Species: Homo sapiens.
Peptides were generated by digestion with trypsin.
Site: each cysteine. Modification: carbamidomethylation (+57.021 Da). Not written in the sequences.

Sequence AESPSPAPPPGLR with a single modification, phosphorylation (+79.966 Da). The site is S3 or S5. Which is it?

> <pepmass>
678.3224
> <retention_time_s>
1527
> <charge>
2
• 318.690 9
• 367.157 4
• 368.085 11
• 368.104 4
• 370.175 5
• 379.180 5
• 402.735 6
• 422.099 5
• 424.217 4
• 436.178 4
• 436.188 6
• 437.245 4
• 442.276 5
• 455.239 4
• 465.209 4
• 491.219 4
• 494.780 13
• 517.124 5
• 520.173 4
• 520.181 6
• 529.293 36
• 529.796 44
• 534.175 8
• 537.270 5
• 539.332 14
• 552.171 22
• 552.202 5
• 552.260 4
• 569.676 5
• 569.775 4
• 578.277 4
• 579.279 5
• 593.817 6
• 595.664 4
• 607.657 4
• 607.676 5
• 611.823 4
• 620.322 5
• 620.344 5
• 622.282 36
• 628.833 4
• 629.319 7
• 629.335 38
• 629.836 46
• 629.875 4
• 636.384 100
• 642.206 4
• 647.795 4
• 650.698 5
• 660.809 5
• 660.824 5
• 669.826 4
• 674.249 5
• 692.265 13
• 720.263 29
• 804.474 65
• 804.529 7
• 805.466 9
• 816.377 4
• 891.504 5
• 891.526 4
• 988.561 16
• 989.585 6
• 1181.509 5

The modified site is S3, giving AES(+79.97)PSPAPPPGLR. The observation of b3 at 368.085, y10^2+ at 494.780 and y10 at 988.561 is consistent with S3 and inconsistent with S5.

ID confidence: 99%
Assigned peaks: 318.690 -> y6^2+, 367.157 -> b4-H3PO4, 368.085 -> b3, 402.735 -> y8^2+, 437.245 -> y9-H2O^2+, 442.276 -> y4, 494.780 -> y10^2+, 529.293 -> y11-H3PO4^2+, 529.796 -> y11-H3PO4^2+ 13C, 539.332 -> y5, 552.171 -> b5, 569.775 -> y11-NH3^2+, 578.277 -> y11^2+, 593.817 -> y12-H3PO4^2+, 622.282 -> b7-H3PO4, 629.335 -> parent-H3PO4^2+, 629.836 -> parent-H3PO4^2+ 13C, 636.384 -> y6, 692.265 -> a7, 720.263 -> b7, 804.474 -> y8, 816.377 -> b9-H3PO4, 891.504 -> y9, 988.561 -> y10, 1181.509 -> b12